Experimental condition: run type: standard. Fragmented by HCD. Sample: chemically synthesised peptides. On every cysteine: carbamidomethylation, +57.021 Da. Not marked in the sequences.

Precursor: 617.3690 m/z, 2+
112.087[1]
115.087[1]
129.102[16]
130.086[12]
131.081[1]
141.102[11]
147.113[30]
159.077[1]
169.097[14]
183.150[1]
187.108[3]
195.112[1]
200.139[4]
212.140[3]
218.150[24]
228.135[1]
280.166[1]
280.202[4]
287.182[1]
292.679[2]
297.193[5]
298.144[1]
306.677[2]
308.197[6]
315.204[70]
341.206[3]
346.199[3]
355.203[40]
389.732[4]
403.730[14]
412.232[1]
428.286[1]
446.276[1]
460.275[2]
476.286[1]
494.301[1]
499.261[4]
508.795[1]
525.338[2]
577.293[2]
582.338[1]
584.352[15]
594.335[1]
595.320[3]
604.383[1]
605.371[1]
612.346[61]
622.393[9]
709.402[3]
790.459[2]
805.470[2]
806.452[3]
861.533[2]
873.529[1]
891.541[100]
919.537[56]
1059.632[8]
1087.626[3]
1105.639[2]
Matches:
1. SARPSLPPLPAK | very high, 99%
Calculated mass: 1232.7241 Da
Intensity explained: 93%
Matched peaks: 147.113 -> y1 +K, 218.150 -> y2 +A, 315.204 -> y3 +P, 428.286 -> y4 +L, 525.338 -> y5 +P, 622.393 -> y6 +P, 159.077 -> b2 +SA, 412.232 -> b4 +RP, 499.261 -> b5 +S, 612.346 -> b6 +L, 306.677 -> b6 2+, 709.402 -> b7 +P, 355.203 -> b7 2+, 806.452 -> b8 +P, 403.730 -> b8 2+, 919.537 -> b9 +L, 460.275 -> b9 2+, 508.795 -> b10 2+ +P, 1087.626 -> b11 +A, 129.102 -> y1-H2O, 130.086 -> y1-NH3, 200.139 -> y2-H2O, 297.193 -> y3-H2O, 605.371 -> y6-NH3, 594.335 -> b6-H2O, 595.320 -> b6-NH3, 346.199 -> b7-H2O 2+, 131.081 -> a2, 287.182 -> a3, 584.352 -> a6, 891.541 -> a9, 1059.632 -> a11, 141.102 -> int PA-CO, 169.097 -> int PA, 195.112 -> int PP, 308.197 -> int LPP, 476.286 -> int PPLPA, 112.087 -> imm R-NH3